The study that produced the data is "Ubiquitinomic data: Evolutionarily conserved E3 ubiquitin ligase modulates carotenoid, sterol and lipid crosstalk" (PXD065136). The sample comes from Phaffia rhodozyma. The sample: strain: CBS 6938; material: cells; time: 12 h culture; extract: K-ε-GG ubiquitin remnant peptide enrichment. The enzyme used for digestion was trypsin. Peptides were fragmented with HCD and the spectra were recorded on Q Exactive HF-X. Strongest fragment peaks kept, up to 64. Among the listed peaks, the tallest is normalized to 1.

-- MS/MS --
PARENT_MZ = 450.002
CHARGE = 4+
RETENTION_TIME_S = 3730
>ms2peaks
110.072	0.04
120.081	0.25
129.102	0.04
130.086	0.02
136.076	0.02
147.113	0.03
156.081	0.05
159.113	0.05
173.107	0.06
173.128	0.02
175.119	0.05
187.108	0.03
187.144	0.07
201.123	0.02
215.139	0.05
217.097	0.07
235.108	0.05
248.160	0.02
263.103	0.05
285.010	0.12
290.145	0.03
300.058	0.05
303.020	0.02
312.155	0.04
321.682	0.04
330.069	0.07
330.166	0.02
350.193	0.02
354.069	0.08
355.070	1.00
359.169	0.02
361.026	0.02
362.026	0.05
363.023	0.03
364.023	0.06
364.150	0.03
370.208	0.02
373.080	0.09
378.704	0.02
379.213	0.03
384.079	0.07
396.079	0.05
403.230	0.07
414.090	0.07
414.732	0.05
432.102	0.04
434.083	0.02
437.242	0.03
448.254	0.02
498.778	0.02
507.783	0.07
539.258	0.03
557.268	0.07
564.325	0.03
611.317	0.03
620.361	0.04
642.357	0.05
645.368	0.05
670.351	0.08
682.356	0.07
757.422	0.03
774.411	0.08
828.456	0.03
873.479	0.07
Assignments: 670.351 b6 | 557.268 b5 | 507.783 y10++ | 642.357 a6 | 414.732 y8++ | 110.072 immonium H | 129.102 y1-H2O | 620.361 y6 | 147.113 y1 | 379.213 y7++ | 828.456 y8 | 539.258 b5-H2O | 564.325 y11++ | 757.422 y7 | 248.160 y2 | 498.778 y10-H2O++ | 359.169 b3 | 370.208 y7-H2O++ | 130.086 y1-NH3
Peptide: SDRPTLLSVAHTSLATK
Reliability: 0.99
Formula: C77H133N23O26
Share of listed intensity explained: 18%
Bonds covered: 9 of 16
Protein: T-complex protein 1 subunit zeta (A0A0F7SIY4)
Residues: 144-160
Protein's organism: Phaffia rhodozyma
Measured neutral mass: 1795.979 Da
Stretches of unproven order: S1-R3, P4-T5, S8-V9, T12-A15